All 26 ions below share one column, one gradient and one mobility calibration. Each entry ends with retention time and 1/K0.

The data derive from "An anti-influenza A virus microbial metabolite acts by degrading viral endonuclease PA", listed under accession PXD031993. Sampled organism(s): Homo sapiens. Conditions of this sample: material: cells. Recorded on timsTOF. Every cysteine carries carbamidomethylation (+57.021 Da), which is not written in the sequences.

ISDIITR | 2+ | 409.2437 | 22.6 min | 0.770
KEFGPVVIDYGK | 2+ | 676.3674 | 40.1 min | 0.964
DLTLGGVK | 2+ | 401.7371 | 31.8 min | 0.767
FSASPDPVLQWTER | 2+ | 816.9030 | 61.2 min | 1.064
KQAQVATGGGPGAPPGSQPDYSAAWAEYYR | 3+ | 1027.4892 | 48.8 min | 1.039
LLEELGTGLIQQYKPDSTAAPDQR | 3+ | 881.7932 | 60.9 min | 0.992
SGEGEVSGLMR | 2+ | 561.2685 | 26.3 min | 0.884
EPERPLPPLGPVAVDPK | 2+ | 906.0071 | 47.4 min | 1.134
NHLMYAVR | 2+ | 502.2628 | 17.0 min | 0.875
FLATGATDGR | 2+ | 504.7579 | 17.7 min | 0.872
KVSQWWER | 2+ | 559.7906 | 26.6 min | 0.909
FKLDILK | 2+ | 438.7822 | 45.5 min | 0.851
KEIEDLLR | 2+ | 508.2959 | 31.8 min | 0.857
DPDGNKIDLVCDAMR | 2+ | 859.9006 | 43.2 min | 1.074
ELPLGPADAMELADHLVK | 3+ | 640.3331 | 80.7 min | 0.915
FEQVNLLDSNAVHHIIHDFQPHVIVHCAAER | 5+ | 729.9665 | 65.4 min | 1.006
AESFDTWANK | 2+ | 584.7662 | 31.5 min | 0.890
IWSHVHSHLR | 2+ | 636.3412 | 7.9 min | 0.970
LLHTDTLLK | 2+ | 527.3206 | 29.0 min | 0.904
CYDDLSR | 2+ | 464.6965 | 12.9 min | 0.842
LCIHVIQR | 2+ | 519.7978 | 25.9 min | 0.882
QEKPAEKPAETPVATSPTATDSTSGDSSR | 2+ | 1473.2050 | 12.4 min | 1.344
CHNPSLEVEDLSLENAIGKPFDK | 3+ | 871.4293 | 61.2 min | 1.119
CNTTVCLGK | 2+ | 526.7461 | 14.4 min | 0.858
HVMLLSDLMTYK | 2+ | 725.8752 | 64.2 min | 1.011
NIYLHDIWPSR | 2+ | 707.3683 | 52.1 min | 1.007